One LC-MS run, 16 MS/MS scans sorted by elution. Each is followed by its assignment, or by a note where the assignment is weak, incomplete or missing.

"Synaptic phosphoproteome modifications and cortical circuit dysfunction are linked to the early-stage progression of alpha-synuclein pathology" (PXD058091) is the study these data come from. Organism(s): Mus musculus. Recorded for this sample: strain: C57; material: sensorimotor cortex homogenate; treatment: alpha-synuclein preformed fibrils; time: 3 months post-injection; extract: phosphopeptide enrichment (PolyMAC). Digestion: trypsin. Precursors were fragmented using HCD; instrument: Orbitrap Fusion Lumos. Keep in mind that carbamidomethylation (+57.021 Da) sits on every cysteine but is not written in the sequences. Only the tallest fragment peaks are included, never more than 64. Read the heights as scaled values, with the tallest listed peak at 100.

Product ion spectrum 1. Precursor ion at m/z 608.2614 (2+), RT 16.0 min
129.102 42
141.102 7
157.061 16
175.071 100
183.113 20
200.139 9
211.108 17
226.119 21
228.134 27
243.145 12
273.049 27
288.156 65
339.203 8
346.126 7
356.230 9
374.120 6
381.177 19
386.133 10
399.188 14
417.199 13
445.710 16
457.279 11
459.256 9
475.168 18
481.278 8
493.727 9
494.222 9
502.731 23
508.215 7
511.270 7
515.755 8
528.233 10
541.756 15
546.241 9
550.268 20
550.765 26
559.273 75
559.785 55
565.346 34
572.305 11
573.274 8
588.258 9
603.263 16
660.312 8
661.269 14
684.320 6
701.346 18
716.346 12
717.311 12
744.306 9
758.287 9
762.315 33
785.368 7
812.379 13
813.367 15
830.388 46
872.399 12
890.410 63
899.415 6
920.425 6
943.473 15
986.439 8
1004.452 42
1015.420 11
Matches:
* LNKTDEEIS(+79.97)S: 0.75
* LNKTDEEISS(+79.97): 0.20
The doubt is over which residue is modified.
Fragment annotation, taking the likeliest candidate: 273.049 is y2 +S(+79.97)S, 386.133 is y3 +I, 228.134 is b2 +LN, 356.230 is b3 +K, 457.279 is b4 +T, 572.305 is b5 +D, 701.346 is b6 +E, 830.388 is b7 +E, 943.473 is b8 +I, 175.071 is y2-H3PO4, 288.156 is y3-H3PO4, 417.199 is y4-H3PO4, 546.241 is y5-H3PO4, 661.269 is y6-H3PO4, 762.315 is y7-H3PO4, 890.410 is y8-H3PO4, 445.710 is y8-H3PO4²⁺, 1004.452 is y9-H3PO4, 502.731 is y9-H3PO4²⁺, 211.108 is b2-NH3, 339.203 is b3-NH3, 684.320 is b6-NH3, 812.379 is b7-H2O, 813.367 is b7-NH3, 200.139 is a2, 559.273 is precursor-H3PO4²⁺, 243.145 is internal-NK, 346.126 is internal-TDE, 374.120 is internal-DEE, 475.168 is internal-TDEE

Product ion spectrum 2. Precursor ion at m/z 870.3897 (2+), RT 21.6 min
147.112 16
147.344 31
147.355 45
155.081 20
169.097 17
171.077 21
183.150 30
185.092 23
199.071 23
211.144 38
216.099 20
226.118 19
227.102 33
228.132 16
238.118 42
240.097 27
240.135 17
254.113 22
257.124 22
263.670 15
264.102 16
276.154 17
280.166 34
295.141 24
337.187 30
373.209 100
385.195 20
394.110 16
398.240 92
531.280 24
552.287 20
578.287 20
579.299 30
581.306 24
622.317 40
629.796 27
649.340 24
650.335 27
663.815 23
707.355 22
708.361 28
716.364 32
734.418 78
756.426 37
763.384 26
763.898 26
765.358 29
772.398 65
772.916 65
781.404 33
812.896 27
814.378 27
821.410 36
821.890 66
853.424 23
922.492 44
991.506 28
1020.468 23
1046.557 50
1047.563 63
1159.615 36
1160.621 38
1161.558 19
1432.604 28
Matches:
* LPS(+79.97)SPASPS(+79.97)PKGTPEK: 0.50
* LPSSPAS(+79.97)PS(+79.97)PKGTPEK: 0.40
* LPSS(+79.97)PASPS(+79.97)PKGTPEK: 0.05
The doubt is over which residue is modified.
Fragment annotation, taking the likeliest candidate: 147.112 is y1 +K, 276.154 is y2 +E, 373.209 is y3 +P, 531.280 is y5 +GT, 756.426 is y7 +PK, 1020.468 is y9 +PS(+79.97), 211.144 is b2 +LP, 922.492 is y9-H3PO4, 629.796 is y12-NH3²⁺, 280.166 is b3-H3PO4, 622.317 is b7-H3PO4, 183.150 is a2, 821.410 is precursor-H3PO4²⁺

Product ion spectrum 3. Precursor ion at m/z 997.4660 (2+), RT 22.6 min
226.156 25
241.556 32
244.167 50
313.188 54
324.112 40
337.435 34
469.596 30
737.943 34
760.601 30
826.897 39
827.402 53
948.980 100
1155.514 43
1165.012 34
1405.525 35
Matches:
* RS(+79.97)PSADQSLDDSPSKVPK: 0.50
Fragment annotation: 244.167 is y2 +PK, 324.112 is b2 +RS(+79.97), 226.156 is y2-H2O, 827.402 is y16-NH3²⁺, 826.897 is b16-H3PO4²⁺, 313.188 is internal-PSK

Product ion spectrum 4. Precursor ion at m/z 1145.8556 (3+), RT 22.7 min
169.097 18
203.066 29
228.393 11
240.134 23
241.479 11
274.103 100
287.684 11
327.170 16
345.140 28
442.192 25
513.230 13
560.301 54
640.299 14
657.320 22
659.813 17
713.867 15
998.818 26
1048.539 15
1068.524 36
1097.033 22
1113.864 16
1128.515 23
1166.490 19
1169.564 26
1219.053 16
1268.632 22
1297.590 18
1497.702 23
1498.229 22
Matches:
* SDAAPAASDSKPSSAEPAPSSKETPAAS(+79.97)EAPSSAAK: 0.85
Fragment annotation: 560.301 is y6, 203.066 is b2 +SD, 274.103 is b3 +A, 345.140 is b4 +A, 442.192 is b5 +P, 513.230 is b6 +A, 1068.524 is y12-H3PO4, 713.867 is y15-H3PO4²⁺, 169.097 is internal-AP, 240.134 is internal-AAP

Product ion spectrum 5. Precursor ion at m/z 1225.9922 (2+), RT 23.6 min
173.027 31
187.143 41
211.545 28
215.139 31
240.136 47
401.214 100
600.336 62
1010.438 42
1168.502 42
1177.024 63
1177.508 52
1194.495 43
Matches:
* TLQKEADEEDS(+79.97)DEETSYPER: 0.80
Fragment annotation: 401.214 is y3 +PER, 1010.438 is y8, 215.139 is b2 +TL, 600.336 is b5 +QKE, 1194.495 is y10-H3PO4, 187.143 is a2, 1177.024 is precursor-H3PO4²⁺

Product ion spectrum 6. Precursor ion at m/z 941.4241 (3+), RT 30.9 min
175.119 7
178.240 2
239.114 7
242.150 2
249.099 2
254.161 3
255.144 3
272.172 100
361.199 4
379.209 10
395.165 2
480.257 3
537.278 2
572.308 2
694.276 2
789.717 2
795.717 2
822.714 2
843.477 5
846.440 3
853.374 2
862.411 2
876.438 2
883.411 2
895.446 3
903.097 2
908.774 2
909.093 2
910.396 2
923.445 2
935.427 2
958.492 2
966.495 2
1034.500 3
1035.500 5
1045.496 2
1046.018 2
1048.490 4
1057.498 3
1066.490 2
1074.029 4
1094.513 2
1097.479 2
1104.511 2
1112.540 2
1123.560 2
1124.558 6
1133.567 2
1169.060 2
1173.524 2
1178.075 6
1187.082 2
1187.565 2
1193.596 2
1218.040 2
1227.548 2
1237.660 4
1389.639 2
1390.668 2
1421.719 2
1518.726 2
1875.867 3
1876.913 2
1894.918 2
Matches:
* LQHTGPADDGATRS(+79.97)PS(+79.97)IDSIQKDPR: 0.75
* LQHTGPADDGAT(+79.97)RSPS(+79.97)IDSIQKDPR: 0.10
* LQHTGPADDGAT(+79.97)RS(+79.97)PSIDSIQKDPR: 0.05
The doubt is over which residue is modified.
Fragment annotation, taking the likeliest candidate: 175.119 is y1 +R, 272.172 is y2 +P, 843.477 is y7, 958.492 is y8 +D, 242.150 is b2 +LQ, 379.209 is b3 +H, 480.257 is b4 +T, 537.278 is b5 +G, 935.427 is b9, 254.161 is y2-H2O, 255.144 is y2-NH3, 1237.660 is y11-H3PO4, 1094.513 is y20-H3PO4²⁺, 361.199 is b3-H2O, 239.114 is internal-HT

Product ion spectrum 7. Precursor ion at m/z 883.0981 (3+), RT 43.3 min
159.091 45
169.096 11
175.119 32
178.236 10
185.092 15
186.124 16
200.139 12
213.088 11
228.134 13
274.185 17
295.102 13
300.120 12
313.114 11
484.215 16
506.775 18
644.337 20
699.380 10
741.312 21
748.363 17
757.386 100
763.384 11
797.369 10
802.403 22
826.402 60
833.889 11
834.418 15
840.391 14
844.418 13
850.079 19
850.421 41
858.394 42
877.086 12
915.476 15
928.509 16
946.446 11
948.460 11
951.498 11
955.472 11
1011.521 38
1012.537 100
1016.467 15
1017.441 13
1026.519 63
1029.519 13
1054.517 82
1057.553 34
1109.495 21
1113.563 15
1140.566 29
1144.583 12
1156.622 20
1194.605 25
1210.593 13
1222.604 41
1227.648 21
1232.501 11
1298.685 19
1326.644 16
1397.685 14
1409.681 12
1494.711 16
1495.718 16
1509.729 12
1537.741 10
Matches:
* S(+79.97)EDRPSSPQVSVAAVETKEQVPAR: 0.55
* SEDRPSS(+79.97)PQVSVAAVETKEQVPAR: 0.20
* SEDRPS(+79.97)SPQVSVAAVETKEQVPAR: 0.10
The doubt is over which residue is modified.
Fragment annotation, taking the likeliest candidate: 175.119 is y1 +R, 699.380 is y6, 928.509 is y8 +TK, 1057.553 is y9 +E, 1156.622 is y10 +V, 1227.648 is y11 +A, 1298.685 is y12 +A, 741.312 is b7-H3PO4, 1232.501 is b11-H2O, 1054.517 is b20-H3PO4²⁺, 850.421 is precursor-H3PO4³⁺, 877.086 is precursor-H2O³⁺

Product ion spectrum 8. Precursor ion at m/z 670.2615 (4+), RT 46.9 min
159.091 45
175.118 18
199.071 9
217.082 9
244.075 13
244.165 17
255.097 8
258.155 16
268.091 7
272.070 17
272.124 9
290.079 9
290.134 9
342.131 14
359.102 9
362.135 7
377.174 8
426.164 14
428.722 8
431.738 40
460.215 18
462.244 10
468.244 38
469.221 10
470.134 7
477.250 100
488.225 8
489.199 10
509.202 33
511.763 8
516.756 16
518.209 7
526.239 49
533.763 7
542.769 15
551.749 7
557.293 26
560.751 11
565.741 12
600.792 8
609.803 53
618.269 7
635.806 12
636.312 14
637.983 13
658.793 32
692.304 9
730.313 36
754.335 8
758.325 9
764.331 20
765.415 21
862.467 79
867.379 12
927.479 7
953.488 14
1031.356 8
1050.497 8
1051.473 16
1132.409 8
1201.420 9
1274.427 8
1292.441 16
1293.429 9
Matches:
* ECSEFGHSDTCWMPGQSS(+79.97)PSRR: 0.60
* ECSEFGHSDTCWMPGQS(+79.97)SPSRR: 0.25
The doubt is over which residue is modified.
Fragment annotation, taking the likeliest candidate: 175.118 is y1 +R, 258.155 is y4²⁺ +PSR, 1051.473 is y9, 526.239 is y9²⁺, 290.079 is b2 +EC, 428.722 is y8-H3PO4²⁺, 953.488 is y9-H3PO4, 477.250 is y9-H3PO4²⁺, 542.769 is y10-H3PO4²⁺, 635.806 is y11-H3PO4²⁺, 867.379 is y15-H3PO4²⁺, 272.070 is b2-H2O, 359.102 is b3-H2O, 1031.356 is b9-H2O, 1132.409 is b10-H2O, 1292.441 is b11-H2O, 159.091 is immonium W, 636.312 is y11-H3PO4²⁺ isotope

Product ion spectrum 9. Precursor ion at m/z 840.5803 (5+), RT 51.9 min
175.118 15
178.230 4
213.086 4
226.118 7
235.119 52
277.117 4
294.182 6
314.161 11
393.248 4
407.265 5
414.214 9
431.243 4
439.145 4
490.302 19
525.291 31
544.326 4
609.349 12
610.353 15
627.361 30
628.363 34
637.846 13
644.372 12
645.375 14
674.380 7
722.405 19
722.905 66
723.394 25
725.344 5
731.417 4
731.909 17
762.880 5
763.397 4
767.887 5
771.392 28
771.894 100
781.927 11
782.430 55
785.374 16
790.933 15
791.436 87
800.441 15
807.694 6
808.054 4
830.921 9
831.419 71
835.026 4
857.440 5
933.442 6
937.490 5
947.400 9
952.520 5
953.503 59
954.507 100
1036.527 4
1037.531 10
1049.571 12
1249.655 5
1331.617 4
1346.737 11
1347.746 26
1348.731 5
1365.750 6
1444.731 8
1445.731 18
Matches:
* GSGEKPASAPVDDTESLHS(+79.97)QGEEEFEMPQPPHGHVLHR: 0.20
* GSGEKPASAPVDDTES(+79.97)LHSQGEEEFEMPQPPHGHVLHR: 0.20
* GSGEKPASAPVDDT(+79.97)ESLHSQGEEEFEMPQPPHGHVLHR: 0.10
* GSGEKPAS(+79.97)APVDDTESLHSQGEEEFEMPQPPHGHVLHR: 0.05
The doubt is over which residue is modified.
Fragment annotation, taking the likeliest candidate: 175.118 is y1 +R, 952.520 is y8, 1049.571 is y9 +P, 525.291 is y9²⁺, 637.846 is y11²⁺ +PQ, 767.887 is y13²⁺ +EM, 807.694 is y20³⁺, 314.161 is b7²⁺, 785.374 is b9 +SA

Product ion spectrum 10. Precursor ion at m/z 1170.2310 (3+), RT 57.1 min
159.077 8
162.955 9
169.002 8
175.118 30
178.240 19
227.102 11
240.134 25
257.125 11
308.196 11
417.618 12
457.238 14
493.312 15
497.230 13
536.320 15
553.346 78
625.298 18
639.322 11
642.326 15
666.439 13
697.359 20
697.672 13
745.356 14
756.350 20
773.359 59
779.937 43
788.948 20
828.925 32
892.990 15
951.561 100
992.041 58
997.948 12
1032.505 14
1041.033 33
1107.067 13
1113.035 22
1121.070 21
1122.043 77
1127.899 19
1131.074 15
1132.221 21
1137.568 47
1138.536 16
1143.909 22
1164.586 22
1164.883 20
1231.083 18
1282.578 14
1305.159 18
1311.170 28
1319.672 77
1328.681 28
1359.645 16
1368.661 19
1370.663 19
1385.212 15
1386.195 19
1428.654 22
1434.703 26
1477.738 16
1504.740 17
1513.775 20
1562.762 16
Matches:
* KEQAGQMPETAAGEPTPEPPRTSS(+79.97)PTSLPPLAR: 0.75
* KEQAGQMPETAAGEPTPEPPRTS(+79.97)SPTSLPPLAR: 0.10
* KEQAGQMPETAAGEPTPEPPRT(+79.97)SSPTSLPPLAR: 0.05
The doubt is over which residue is modified.
Fragment annotation, taking the likeliest candidate: 175.118 is y1 +R, 553.346 is y5, 666.439 is y6 +L, 951.561 is y9 +PTS, 828.925 is y15²⁺, 1041.033 is y19²⁺, 1368.661 is y26²⁺, 457.238 is b4, 642.326 is b6 +GQ, 773.359 is b7 +M, 1428.654 is b14, 536.320 is y5-NH3, 779.937 is y15-H3PO4²⁺, 892.990 is y17-H3PO4²⁺, 992.041 is y19-H3PO4²⁺, 1032.505 is y19-NH3²⁺, 1319.672 is y26-H3PO4²⁺, 1359.645 is y26-H2O²⁺, 1385.212 is y27-H3PO4²⁺, 1477.738 is y29-H3PO4²⁺, 240.134 is b2-H2O, 497.230 is b5-NH3, 625.298 is b6-NH3, 1282.578 is b13-NH3, 1137.568 is precursor-H3PO4³⁺, 227.102 is internal-PE, 257.125 is internal-QAG, 308.196 is internal-LPP

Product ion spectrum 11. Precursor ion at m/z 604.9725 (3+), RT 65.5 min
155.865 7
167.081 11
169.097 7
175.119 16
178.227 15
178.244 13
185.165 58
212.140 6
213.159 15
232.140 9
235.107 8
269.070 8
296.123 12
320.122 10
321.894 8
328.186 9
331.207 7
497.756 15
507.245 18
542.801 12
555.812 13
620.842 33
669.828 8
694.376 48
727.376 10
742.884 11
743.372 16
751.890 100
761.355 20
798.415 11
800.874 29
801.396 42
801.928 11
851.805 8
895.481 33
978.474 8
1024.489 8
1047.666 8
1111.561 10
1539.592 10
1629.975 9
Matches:
* LVDFGVSAQLDRT(+79.97)VGR: 0.65
* LVDFGVS(+79.97)AQLDRTVGR: 0.35
The doubt is over which residue is modified.
Fragment annotation, taking the likeliest candidate: 175.119 is y1 +R, 232.140 is y2 +G, 331.207 is y3 +V, 1024.489 is y8, 669.828 is y12²⁺, 800.874 is y14²⁺ +DF, 213.159 is b2 +LV, 328.186 is b3 +D, 620.842 is y12-H3PO4²⁺, 694.376 is y13-H3PO4²⁺, 751.890 is y14-H3PO4²⁺, 185.165 is a2, 320.122 is internal-DFG

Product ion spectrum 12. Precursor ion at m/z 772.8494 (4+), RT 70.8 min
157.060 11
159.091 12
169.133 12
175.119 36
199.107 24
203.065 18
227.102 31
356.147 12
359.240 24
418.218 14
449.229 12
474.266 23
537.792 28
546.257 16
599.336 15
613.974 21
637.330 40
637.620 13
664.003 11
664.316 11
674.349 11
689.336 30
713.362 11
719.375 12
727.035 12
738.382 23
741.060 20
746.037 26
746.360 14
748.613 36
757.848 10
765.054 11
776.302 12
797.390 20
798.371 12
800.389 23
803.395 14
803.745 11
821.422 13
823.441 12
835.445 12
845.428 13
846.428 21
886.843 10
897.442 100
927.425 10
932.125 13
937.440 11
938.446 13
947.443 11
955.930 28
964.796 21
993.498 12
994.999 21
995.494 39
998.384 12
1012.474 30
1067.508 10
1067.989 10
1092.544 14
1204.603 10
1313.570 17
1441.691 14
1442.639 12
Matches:
* SDDSKSSS(+79.97)PEPVTHLKWDDPYYDIAR: 0.55
* SDDSKSS(+79.97)SPEPVTHLKWDDPYYDIAR: 0.15
* SDDS(+79.97)KSSSPEPVTHLKWDDPYYDIAR: 0.15
* SDDSKS(+79.97)SSPEPVTHLKWDDPYYDIAR: 0.15
The doubt is over which residue is modified.
Fragment annotation, taking the likeliest candidate: 175.119 is y1 +R, 359.240 is y3 +IA, 474.266 is y4 +D, 637.330 is y5 +Y, 800.389 is y6 +Y, 897.442 is y7 +P, 449.229 is y7²⁺, 1012.474 is y8 +D, 1313.570 is y10 +WD, 1441.691 is y11 +K, 846.428 is y13²⁺ +HL, 994.999 is y16²⁺ +PVT, 203.065 is b2 +SD, 776.302 is b8-H3PO4, 159.091 is immonium W, 995.494 is y16²⁺ isotope

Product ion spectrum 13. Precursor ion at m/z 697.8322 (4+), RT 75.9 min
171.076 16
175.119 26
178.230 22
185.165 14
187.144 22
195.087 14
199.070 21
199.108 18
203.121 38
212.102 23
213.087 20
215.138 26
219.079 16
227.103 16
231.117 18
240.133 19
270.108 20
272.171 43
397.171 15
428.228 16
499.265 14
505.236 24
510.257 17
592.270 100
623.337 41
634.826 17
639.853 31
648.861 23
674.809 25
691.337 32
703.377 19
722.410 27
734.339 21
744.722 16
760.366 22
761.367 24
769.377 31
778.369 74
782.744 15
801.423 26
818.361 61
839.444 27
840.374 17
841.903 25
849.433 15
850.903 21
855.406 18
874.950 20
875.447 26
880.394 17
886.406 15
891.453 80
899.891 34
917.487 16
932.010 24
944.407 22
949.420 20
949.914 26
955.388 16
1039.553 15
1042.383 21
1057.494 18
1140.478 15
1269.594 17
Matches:
* HGVFLVRDSSTS(+79.97)PGDYVLSVSENSR: 0.45
* HGVFLVRDS(+79.97)STSPGDYVLSVSENSR: 0.20
* HGVFLVRDSS(+79.97)TSPGDYVLSVSENSR: 0.15
* HGVFLVRDSST(+79.97)SPGDYVLSVSENSR: 0.10
The doubt is over which residue is modified.
Fragment annotation, taking the likeliest candidate: 175.119 is y1 +R, 505.236 is y4 +ENS, 592.270 is y5 +S, 691.337 is y6 +V, 778.369 is y7 +S, 891.453 is y8 +L, 195.087 is b2 +HG, 818.361 is b15²⁺, 899.891 is b16²⁺ +Y, 949.420 is b17²⁺ +V, 634.826 is b12-H3PO4²⁺, 674.809 is b12-H2O²⁺, 769.377 is b15-H3PO4²⁺, 850.903 is b16-H3PO4²⁺, 270.108 is internal-PGD, 949.914 is b17²⁺ isotope

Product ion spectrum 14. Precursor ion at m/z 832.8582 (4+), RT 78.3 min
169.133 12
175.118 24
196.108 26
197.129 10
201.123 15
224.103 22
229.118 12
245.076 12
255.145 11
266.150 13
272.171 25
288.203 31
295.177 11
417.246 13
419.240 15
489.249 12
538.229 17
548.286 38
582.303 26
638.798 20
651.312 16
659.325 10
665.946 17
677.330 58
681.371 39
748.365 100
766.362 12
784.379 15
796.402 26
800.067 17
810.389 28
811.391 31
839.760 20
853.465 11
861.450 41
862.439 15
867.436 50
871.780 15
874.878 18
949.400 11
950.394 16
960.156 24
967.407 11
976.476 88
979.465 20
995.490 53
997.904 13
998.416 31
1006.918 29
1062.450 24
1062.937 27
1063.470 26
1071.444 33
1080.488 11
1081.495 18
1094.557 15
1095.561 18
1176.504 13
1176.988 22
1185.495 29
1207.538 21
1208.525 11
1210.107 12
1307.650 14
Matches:
* EAGHGS(+79.97)DKEDISRDTEGMDEIDLAEMELR: 0.60
* EAGHGSDKEDIS(+79.97)RDTEGMDEIDLAEMELR: 0.15
* EAGHGSDKEDISRDT(+79.97)EGMDEIDLAEMELR: 0.10
The doubt is over which residue is modified.
Fragment annotation, taking the likeliest candidate: 175.118 is y1 +R, 288.203 is y2 +L, 417.246 is y3 +E, 548.286 is y4 +M, 677.330 is y5 +E, 748.365 is y6 +A, 861.450 is y7 +L, 976.476 is y8 +D, 659.325 is y5-H2O, 1208.525 is b12-H3PO4, 949.400 is b18-H3PO4²⁺, 1006.918 is b19-H3PO4²⁺, 1071.444 is b20-H3PO4²⁺, 1185.495 is b22-H3PO4²⁺

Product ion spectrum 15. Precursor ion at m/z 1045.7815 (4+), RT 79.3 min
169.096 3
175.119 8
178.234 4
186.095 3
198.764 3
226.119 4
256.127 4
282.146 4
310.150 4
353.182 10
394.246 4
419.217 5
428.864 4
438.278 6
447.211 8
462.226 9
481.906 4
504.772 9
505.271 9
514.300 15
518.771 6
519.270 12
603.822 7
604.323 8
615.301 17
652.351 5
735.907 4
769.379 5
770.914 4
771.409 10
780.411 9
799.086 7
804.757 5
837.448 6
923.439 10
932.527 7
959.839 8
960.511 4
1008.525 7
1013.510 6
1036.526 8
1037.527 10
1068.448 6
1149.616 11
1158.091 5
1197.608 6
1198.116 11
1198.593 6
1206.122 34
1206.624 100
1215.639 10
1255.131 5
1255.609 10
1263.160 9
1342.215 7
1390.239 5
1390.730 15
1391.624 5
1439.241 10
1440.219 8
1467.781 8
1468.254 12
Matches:
* ATHHPAPGPGLLGPPSAIPGLQNQQLLGERVEEHS(+79.97)PLER: 0.90
Fragment annotation: 175.119 is y1 +R, 514.300 is y4 +PLE, 1255.131 is y21²⁺, 1439.241 is y25²⁺, 310.150 is b3 +ATH, 447.211 is b4 +H, 615.301 is b6 +PA, 769.379 is b8 +PG, 923.439 is b10 +PG, 462.226 is b10²⁺, 1036.526 is b11 +L, 518.771 is b11²⁺, 1149.616 is b12 +L, 1206.624 is b13 +G, 603.822 is b13²⁺, 652.351 is b14²⁺ +P, 1008.525 is y17-H3PO4²⁺, 1206.122 is y21-H3PO4²⁺, 1390.239 is y25-H3PO4²⁺, 770.914 is b17-H2O²⁺, 419.217 is a4, 169.096 is internal-PA, 226.119 is internal-APG, 256.127 is internal-PSA, 282.146 is internal-PPS, 353.182 is internal-PPSA, 604.323 is b13²⁺ isotope, 1037.527 is b11 isotope, 1390.730 is y25-H3PO4²⁺ isotope

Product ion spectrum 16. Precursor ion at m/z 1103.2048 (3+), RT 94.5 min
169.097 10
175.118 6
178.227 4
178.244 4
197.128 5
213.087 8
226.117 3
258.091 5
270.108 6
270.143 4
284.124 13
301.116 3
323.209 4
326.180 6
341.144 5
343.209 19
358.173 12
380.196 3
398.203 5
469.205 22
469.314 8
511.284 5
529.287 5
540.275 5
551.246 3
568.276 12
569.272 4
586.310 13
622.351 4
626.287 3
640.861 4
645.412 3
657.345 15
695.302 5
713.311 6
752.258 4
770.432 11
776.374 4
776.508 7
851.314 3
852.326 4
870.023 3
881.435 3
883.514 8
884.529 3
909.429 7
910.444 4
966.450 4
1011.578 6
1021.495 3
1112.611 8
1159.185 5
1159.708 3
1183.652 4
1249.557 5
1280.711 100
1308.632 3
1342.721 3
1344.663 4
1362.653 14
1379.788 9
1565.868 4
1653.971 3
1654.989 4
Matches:
* TLDGEAGS(+79.97)PVGPDALPADGQVPATQLLAGWPAR: 0.50
* T(+79.97)LDGEAGSPVGPDALPADGQVPATQLLAGWPAR: 0.45
The doubt is over which residue is modified.
Fragment annotation, taking the likeliest candidate: 175.118 is y1 +R, 343.209 is y3 +PA, 529.287 is y4 +W, 586.310 is y5 +G, 657.345 is y6 +A, 770.432 is y7 +L, 883.514 is y8 +L, 1011.578 is y9 +Q, 1112.611 is y10 +T, 1183.652 is y11 +A, 1280.711 is y12 +P, 640.861 is y12²⁺, 1379.788 is y13 +V, 326.180 is y3-NH3, 197.128 is b2-H2O, 626.287 is b7-H2O, 713.311 is b8-H3PO4, 909.429 is b10-H3PO4, 966.450 is b11-H3PO4, 1249.557 is b14-H3PO4, 1362.653 is b15-H3PO4, 169.097 is internal-PA, 213.087 is internal-PD, 270.108 is internal-GPD, 270.143 is internal-PAT, 284.124 is internal-PDA, 301.116 is internal-DGQ, 341.144 is internal-GPDA, 398.203 is internal-PATQ, 469.205 is internal-PADGQ, 511.284 is internal-PATQL, 568.276 is internal-PADGQV